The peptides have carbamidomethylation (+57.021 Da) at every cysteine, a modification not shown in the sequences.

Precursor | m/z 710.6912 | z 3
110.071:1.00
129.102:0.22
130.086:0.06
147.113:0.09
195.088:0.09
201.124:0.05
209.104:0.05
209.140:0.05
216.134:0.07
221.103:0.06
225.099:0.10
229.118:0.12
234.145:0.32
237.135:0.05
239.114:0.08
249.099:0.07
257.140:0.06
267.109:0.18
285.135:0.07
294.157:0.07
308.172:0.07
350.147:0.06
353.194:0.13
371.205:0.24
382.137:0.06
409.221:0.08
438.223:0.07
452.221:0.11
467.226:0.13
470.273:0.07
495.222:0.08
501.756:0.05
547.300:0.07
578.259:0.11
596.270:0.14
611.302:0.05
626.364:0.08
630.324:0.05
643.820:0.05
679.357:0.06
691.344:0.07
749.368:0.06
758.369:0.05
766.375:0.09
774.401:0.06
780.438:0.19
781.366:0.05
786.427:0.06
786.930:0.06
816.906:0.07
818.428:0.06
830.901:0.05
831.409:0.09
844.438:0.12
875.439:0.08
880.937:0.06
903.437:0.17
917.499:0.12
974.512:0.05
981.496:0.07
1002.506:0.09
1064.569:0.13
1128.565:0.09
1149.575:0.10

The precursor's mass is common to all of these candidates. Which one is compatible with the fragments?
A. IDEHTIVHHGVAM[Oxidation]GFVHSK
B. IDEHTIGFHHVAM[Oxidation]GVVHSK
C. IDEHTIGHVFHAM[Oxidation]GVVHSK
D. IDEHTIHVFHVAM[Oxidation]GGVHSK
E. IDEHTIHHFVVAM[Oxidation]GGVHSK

C

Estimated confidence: 99%
Fragment assignments: {"110.071": "imm H", "129.102": "y1-H2O", "130.086": "y1-NH3", "147.113": "y1", "195.088": "internal GH", "201.124": "a2", "209.104": "internal HA", "209.140": "internal HV-CO", "216.134": "y2-H2O", "221.103": "internal HT-H2O", "225.099": "internal HS", "229.118": "b2", "234.145": "y2", "237.135": "internal HV", "239.114": "internal HT", "249.099": "internal EH-H2O", "257.140": "internal FH-CO", "267.109": "internal EH", "285.135": "internal FH", "294.157": "internal GHV", "308.172": "internal IGH", "353.194": "y3-H2O", "371.205": "y3", "382.137": "internal DEH", "409.221": "internal HTIG", "452.221": "b8++", "467.226": "a4", "470.273": "y4", "495.222": "b4", "501.756": "b9++", "578.259": "b5-H2O", "596.270": "b5", "626.364": "y6", "643.820": "b11++", "691.344": "b6-H2O", "766.375": "b7", "780.438": "y8-CH4SO", "781.366": "b14++", "786.427": "y15-CH4SO++", "786.930": "y15-CH4SO++ M+1", "818.428": "y15++", "830.901": "b15++", "831.409": "b15++ M+1", "844.438": "y8", "875.439": "a8", "903.437": "b8", "917.499": "y9-CH4SO", "974.512": "a9", "981.496": "y9", "1002.506": "b9", "1064.569": "y10-CH4SO", "1128.565": "y10", "1149.575": "b10"}